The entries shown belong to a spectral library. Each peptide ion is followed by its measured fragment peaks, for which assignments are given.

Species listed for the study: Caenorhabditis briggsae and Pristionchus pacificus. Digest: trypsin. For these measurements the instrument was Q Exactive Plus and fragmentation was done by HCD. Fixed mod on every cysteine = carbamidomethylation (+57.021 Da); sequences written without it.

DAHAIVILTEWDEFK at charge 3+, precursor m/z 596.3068
```
129.102 / 20 = y1-H2O;
130.065 / 8;
130.087 / 10 = y1-NH3;
133.086 / 26;
136.076 / 22;
143.118 / 7;
147.113 / 19 = y1;
159.092 / 23 = Imm-W;
171.113 / 11;
175.120 / 7;
177.112 / 11;
180.102 / 13;
187.144 / 8 = internal-LT-CO;
197.128 / 11 = internal-LT-H2O;
199.180 / 9 = internal-IL-CO;
201.124 / 7;
203.102 / 12 = internal-TE-CO;
209.104 / 7 = internal-AH;
215.139 / 11 = internal-LT;
227.176 / 8 = internal-IL;
227.732 / 8;
231.098 / 12 = internal-TE;
233.164 / 7;
239.115 / 8;
239.149 / 8;
261.160 / 24;
283.175 / 8;
284.164 / 7;
294.182 / 24 = y2;
320.092 / 7;
324.129 / 14 = b3;
354.156 / 8 = y5-NH3++;
357.068 / 12;
360.228 / 16;
395.167 / 33 = b4;
420.110 / 9;
423.225 / 10 = y3;
431.158 / 9 = internal-EWD;
440.118 / 10;
458.763 / 7 = b9-H2O++;
508.253 / 52 = b5;
528.280 / 8;
538.251 / 22 = y4;
559.283 / 8;
561.252 / 9;
579.326 / 8 = a6;
590.302 / 18 = p-H2O+++;
607.321 / 100 = b6;
688.341 / 16;
692.411 / 7 = a7;
704.385 / 14;
711.376 / 10;
720.406 / 73 = b7;
724.330 / 50 = y5;
731.396 / 9;
816.454 / 6;
833.485 / 9 = b8;
835.367 / 6 = y6-H2O;
853.373 / 37 = y6;
902.523 / 8;
954.424 / 59 = y7;
1049.490 / 9 = y8-H2O;
1067.505 / 18 = y8;
1068.488 / 7
```
ID confidence: 99%

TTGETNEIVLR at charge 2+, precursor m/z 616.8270
```
86.097 / 37 = Imm-L/I;
96.464 / 6;
96.470 / 6;
101.071 / 6;
104.017 / 9;
110.072 / 10;
120.081 / 26;
129.103 / 23;
130.087 / 32;
136.076 / 11;
143.118 / 14;
147.113 / 12;
157.098 / 19;
159.076 / 14 = internal-TG;
171.113 / 33;
173.129 / 12;
175.107 / 65 = a2;
175.122 / 19 = y1;
183.113 / 8;
185.092 / 11 = b2-H2O;
187.072 / 12 = internal-GE;
193.096 / 6;
201.124 / 23;
203.103 / 72 = b2;
242.114 / 19 = b3-H2O;
254.150 / 6;
270.109 / 6 = internal-TGE-H2O;
272.159 / 7;
282.182 / 16;
288.120 / 12 = internal-TGE;
288.203 / 15 = y2;
327.700 / 13;
353.219 / 7;
363.221 / 6 = y6-H2O++;
387.272 / 24 = y3;
389.168 / 12 = b4;
412.753 / 28;
459.208 / 10;
467.204 / 17;
468.215 / 34;
472.288 / 28;
500.355 / 13 = y4;
506.773 / 8 = y9-H2O++;
517.748 / 10;
532.253 / 14;
566.302 / 9 = y10++;
571.357 / 10;
576.797 / 6;
584.320 / 11;
585.811 / 24;
599.322 / 7;
607.818 / 14 = p-H2O++;
618.645 / 7;
629.399 / 7 = y5;
672.403 / 31;
743.443 / 35 = y6;
842.510 / 32;
844.491 / 52 = y7;
933.404 / 22;
935.422 / 42;
936.411 / 6;
973.521 / 11 = y8;
1030.554 / 100 = y9;
1032.543 / 9
```
ID confidence: 99%

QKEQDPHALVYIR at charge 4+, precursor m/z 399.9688
```
119.049 / 5;
129.102 / 13;
136.076 / 79 = Imm-Y;
166.061 / 10;
173.128 / 7;
175.119 / 62 = y1;
197.129 / 11;
201.124 / 4;
207.124 / 9 = internal-PH-CO;
215.139 / 9;
225.123 / 5;
226.137 / 13 = y3++;
235.119 / 43 = internal-PH;
240.134 / 12 = b2-NH3;
249.160 / 7;
263.945 / 20;
265.941 / 10;
271.177 / 6 = y2-NH3;
272.172 / 14;
280.929 / 8;
281.932 / 9;
282.926 / 8;
288.203 / 69 = y2;
306.154 / 16 = internal-PHA;
350.185 / 4;
351.166 / 6;
369.178 / 6 = b3-NH3;
382.219 / 7;
383.204 / 8;
385.256 / 8;
391.245 / 5;
397.172 / 5;
409.694 / 15;
419.240 / 12 = internal-PHAL;
423.200 / 8 = b7-H2O++;
423.692 / 31 = b7-NH3++;
432.205 / 7 = b7++;
436.262 / 21 = y7++;
441.254 / 8;
445.213 / 7;
450.700 / 4;
451.267 / 100 = y3;
458.718 / 17 = b8-H2O++;
459.211 / 46 = b8-NH3++;
467.723 / 13 = b8++;
484.788 / 33 = y8++;
497.234 / 4 = b4-NH3;
501.225 / 4;
501.755 / 10;
515.259 / 12 = b9-H2O++;
515.754 / 25 = b9-NH3++;
518.308 / 4 = internal-PHALV;
524.266 / 8 = b9++;
550.335 / 22 = y4;
557.305 / 14;
565.289 / 6 = b10-NH3++;
595.238 / 5;
602.385 / 6;
611.274 / 5 = b5-H2O;
612.263 / 31 = b5-NH3;
629.290 / 6 = b5;
663.421 / 17 = y5;
734.456 / 27 = y6;
917.403 / 5
```
ID confidence: 99%

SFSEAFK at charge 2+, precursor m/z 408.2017
```
60.045 / 14 = a1;
64.589 / 2;
67.656 / 3;
67.660 / 11;
70.066 / 18;
72.082 / 26;
74.061 / 5;
84.045 / 5 = Imm-E-H2O;
84.081 / 14 = Imm-K-NH3;
86.097 / 55;
87.056 / 5;
88.040 / 2;
96.469 / 2;
101.072 / 4;
101.108 / 2 = Imm-K;
102.056 / 4 = Imm-E;
104.053 / 3;
110.072 / 8;
120.081 / 53 = Imm-F;
126.056 / 3;
127.051 / 3;
127.087 / 2;
129.103 / 16 = y1-H2O;
130.087 / 8 = y1-NH3;
136.076 / 8;
147.113 / 19 = y1;
159.091 / 2;
162.092 / 5;
175.119 / 9;
183.150 / 5;
185.165 / 11;
186.088 / 2;
191.118 / 18 = internal-AF-CO;
199.181 / 2;
201.123 / 2;
207.113 / 100 = a2;
209.092 / 3;
213.161 / 3;
217.082 / 2 = internal-SE;
219.113 / 5 = internal-AF;
235.107 / 12 = b2;
237.087 / 7;
244.166 / 12;
286.651 / 4;
288.118 / 11 = internal-SEA;
288.203 / 5;
294.181 / 8 = y2;
335.160 / 4;
365.220 / 6 = y3;
377.204 / 2;
386.137 / 3;
391.701 / 2;
399.207 / 5;
401.288 / 3;
443.206 / 2;
494.262 / 3 = y4;
516.316 / 9;
572.297 / 4;
581.293 / 46 = y5;
595.310 / 5;
596.312 / 7;
604.337 / 2;
728.363 / 3 = y6;
770.410 / 3
```
ID confidence: 99%

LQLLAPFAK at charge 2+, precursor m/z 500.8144
```
70.066 / 3 = Imm-P;
72.082 / 3;
84.045 / 1 = Imm-Q-NH3;
84.082 / 1 = Imm-K-NH3;
84.382 / 1;
84.388 / 2;
86.097 / 100 = Imm-L/I;
89.060 / 5;
96.465 / 2;
97.065 / 1;
99.045 / 1;
101.072 / 2 = Imm-Q;
120.081 / 1 = Imm-F;
129.103 / 4 = y1-H2O;
130.086 / 2 = y1-NH3;
131.118 / 38;
133.086 / 6;
147.113 / 4 = y1;
173.129 / 4;
177.112 / 2;
186.149 / 2;
197.129 / 3;
199.181 / 1 = internal-LL-CO;
201.111 / 1;
208.097 / 5;
214.155 / 5 = a2;
217.134 / 2;
218.150 / 5 = y2;
225.124 / 18 = b2-NH3;
227.176 / 2 = internal-LL;
242.150 / 60 = b2;
245.139 / 4;
289.166 / 1;
316.166 / 5 = internal-APF;
338.208 / 4 = b3-NH3;
355.234 / 10 = b3;
365.218 / 1 = y3;
387.203 / 2 = internal-APFA;
409.243 / 1;
426.271 / 1 = internal-QLLA;
435.266 / 13;
444.264 / 3 = y4-H2O;
462.271 / 34 = y4;
483.286 / 3;
533.309 / 18 = y5;
613.370 / 2;
643.843 / 1;
646.392 / 20 = y6;
759.477 / 49 = y7;
870.509 / 10 = y8-NH3;
887.532 / 3 = y8
```
ID confidence: 99%